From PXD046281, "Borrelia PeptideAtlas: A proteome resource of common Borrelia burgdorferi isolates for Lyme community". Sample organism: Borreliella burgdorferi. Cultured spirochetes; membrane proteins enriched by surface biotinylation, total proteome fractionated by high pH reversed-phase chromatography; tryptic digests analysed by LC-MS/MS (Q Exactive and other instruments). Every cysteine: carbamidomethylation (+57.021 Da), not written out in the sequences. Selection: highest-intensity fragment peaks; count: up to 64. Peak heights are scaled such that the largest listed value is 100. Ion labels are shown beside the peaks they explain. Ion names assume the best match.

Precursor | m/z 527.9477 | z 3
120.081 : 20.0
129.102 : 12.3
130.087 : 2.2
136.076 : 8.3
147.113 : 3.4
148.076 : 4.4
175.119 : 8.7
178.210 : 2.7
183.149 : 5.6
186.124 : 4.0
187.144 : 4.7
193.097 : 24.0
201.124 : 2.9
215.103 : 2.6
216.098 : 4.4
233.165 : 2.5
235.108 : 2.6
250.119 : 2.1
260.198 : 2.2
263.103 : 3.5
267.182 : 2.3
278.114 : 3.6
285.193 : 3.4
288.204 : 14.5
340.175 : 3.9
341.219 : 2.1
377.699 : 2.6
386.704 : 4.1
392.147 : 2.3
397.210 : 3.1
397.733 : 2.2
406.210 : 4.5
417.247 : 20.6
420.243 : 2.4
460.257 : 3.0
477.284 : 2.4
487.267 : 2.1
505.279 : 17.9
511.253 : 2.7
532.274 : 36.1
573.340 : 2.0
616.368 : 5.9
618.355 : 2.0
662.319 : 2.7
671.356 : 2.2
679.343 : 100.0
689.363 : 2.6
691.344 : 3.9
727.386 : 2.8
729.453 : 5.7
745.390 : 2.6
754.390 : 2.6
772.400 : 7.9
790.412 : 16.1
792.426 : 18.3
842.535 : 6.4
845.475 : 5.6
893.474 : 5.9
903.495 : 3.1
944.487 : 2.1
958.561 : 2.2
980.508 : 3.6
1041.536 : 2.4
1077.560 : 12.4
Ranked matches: none found
Observed mass: 1580.821 Da